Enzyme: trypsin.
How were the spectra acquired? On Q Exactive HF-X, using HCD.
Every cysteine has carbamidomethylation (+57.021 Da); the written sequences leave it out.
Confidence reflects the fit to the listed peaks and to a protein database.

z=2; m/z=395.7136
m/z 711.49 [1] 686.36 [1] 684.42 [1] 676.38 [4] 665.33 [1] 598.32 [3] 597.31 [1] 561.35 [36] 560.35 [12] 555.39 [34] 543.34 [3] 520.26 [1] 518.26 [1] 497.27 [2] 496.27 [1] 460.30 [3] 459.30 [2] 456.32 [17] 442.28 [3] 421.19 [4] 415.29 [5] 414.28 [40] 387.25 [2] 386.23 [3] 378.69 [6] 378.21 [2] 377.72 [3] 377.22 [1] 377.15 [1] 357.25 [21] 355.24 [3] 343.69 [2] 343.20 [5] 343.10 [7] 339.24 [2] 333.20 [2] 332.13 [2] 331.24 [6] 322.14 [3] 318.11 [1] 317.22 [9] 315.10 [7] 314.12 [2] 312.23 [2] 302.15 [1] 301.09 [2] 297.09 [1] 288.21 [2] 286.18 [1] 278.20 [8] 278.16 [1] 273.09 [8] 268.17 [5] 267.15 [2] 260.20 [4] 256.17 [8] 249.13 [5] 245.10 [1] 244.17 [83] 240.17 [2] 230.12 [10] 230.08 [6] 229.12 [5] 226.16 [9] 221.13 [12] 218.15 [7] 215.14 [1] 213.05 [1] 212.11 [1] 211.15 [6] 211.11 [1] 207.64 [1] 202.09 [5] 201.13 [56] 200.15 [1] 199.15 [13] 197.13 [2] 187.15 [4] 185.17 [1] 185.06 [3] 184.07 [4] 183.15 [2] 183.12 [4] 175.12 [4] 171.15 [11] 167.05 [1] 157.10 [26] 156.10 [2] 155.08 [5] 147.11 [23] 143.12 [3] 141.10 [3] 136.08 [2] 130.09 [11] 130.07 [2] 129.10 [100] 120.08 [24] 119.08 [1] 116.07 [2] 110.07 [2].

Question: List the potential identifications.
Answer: NDFPGIK (0.99)

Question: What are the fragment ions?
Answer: y1-H2O = 129.10 | y4 = 414.28 | y5 = 561.35 | F immonium = 120.08 | y1 = 147.11 | y1-NH3 = 130.09 | y3 = 317.22 | b2 = 230.08 | internal PGI = 268.17 | a2 = 202.09 | y6 = 676.38 | y2 = 260.20 | internal FPG = 302.15 | y4(2+) = 207.64 | b3 = 377.15 | b2-NH3 = 213.05

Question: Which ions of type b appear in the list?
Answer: b2 and b3.

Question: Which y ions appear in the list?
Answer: y1, y2, y3, y4, y5 and y6.

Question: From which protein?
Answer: YhgE/Pip domain-containing protein (MX635_01575, A0AAW8RBW9, Carnobacterium divergens), residues 584 to 590; it is shared, with other genes numbering 1.